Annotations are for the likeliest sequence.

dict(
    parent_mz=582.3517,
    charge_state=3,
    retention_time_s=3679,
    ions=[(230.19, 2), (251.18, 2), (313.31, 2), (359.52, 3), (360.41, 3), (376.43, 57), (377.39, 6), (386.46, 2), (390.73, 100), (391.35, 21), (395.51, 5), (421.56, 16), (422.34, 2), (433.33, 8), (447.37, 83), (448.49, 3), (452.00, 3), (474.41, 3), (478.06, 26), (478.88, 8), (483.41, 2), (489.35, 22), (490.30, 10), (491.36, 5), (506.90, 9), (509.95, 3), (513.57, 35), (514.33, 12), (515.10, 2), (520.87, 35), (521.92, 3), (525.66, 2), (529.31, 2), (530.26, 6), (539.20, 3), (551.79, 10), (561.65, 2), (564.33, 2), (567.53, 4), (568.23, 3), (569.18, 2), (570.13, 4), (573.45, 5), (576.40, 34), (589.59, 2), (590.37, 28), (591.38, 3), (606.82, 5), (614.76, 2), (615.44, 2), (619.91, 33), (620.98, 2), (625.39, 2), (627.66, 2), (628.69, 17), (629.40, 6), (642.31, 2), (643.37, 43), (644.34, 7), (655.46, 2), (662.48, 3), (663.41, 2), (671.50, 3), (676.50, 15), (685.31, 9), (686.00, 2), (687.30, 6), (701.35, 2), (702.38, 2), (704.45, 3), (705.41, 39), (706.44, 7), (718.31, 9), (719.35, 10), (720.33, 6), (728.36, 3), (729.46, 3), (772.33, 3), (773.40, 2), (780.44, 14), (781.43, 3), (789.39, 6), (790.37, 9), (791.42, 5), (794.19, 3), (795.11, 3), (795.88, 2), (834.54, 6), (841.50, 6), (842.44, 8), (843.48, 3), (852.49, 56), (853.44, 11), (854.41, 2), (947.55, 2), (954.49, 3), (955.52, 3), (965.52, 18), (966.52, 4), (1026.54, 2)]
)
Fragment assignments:
* 376.43 = y1
* 377.39 = y1+i
* 390.73 = b5²⁺
* 447.37 = b6²⁺
* 489.35 = y2
* 520.87 = b7²⁺
* 530.26 = b3
* 551.79 = y7²⁺
* 576.40 = p-H2O³⁺
* 590.37 = y3
* 591.38 = y3+i
* 619.91 = b9-H2O²⁺
* 625.39 = b4-H2O
* 628.69 = b9²⁺
* 643.37 = b4
* 644.34 = b4+i
* 676.50 = b10-H2O²⁺
* 685.31 = b10²⁺
* 705.41 = y4
* 706.44 = y4+i
* 780.44 = b5
* 781.43 = b5+i
* 852.49 = y5
* 853.44 = y5+i
* 965.52 = y6
* 966.52 = y6+i
Best candidate: (tmt)-AQTLHLFDTLK(tmt), firm
Calculated mass: 1744.0289 Da
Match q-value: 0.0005
Neutral mass: 1744.033 Da
Order taken from the database: A1-T3

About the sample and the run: The sample originates from Mus musculus. Digestion: trypsin. Spectra were acquired by CID fragmentation; the instrument was LTQ Orbitrap Velos. Fragment m/z values are accurate only to about 0.5.